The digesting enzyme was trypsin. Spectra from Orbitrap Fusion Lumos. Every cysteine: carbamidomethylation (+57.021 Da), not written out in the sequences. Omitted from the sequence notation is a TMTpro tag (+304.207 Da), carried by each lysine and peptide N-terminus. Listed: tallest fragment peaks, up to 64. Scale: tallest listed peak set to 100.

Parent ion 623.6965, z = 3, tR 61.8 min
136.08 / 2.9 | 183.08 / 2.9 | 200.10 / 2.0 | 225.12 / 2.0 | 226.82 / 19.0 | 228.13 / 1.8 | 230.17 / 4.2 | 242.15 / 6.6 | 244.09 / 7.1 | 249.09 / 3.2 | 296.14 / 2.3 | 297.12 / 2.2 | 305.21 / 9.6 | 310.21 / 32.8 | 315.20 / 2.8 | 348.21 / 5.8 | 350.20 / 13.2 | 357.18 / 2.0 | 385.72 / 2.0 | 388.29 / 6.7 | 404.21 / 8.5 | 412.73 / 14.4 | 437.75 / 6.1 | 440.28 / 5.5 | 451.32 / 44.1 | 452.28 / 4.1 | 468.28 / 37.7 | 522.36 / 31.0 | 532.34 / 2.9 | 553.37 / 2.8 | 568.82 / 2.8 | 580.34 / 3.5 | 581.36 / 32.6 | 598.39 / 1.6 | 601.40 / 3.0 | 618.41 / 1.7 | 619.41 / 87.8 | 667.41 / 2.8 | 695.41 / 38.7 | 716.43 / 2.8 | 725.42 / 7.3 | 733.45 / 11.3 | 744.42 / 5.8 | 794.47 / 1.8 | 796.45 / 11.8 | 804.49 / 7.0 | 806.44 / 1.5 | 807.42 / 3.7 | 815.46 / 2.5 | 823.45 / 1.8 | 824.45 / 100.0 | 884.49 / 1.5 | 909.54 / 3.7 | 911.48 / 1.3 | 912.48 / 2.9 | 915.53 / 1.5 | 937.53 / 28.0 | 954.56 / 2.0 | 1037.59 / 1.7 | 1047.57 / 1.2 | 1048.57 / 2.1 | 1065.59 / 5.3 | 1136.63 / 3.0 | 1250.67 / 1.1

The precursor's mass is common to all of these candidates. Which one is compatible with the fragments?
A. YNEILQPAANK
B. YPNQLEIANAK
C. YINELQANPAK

C.

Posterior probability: 0.99
Matched peaks: y1 at 451.32, y2 at 522.36, y3 at 619.41, y3^2+ at 310.21, y4 at 733.45, y5 at 804.49, b1 at 468.28, b2 at 581.36, b3 at 695.41, b4 at 824.45, b5 at 937.53, b6 at 1065.59, b7 at 1136.63, b8 at 1250.67, y3-H2O at 601.40, y4-NH3 at 716.43, y6-NH3 at 915.53, b4-H2O at 806.44, b4-NH3 at 807.42, b6-H2O at 1047.57, b6-NH3 at 1048.57, a1 at 440.28, a2 at 553.37, a3 at 667.41, a4 at 796.45, a5 at 909.54, a6 at 1037.59, internal QA at 200.10, internal IN at 228.13, internal LQ at 242.15, internal NE at 244.09, internal INE at 357.18, immonium Y at 136.08, tag ion at 305.21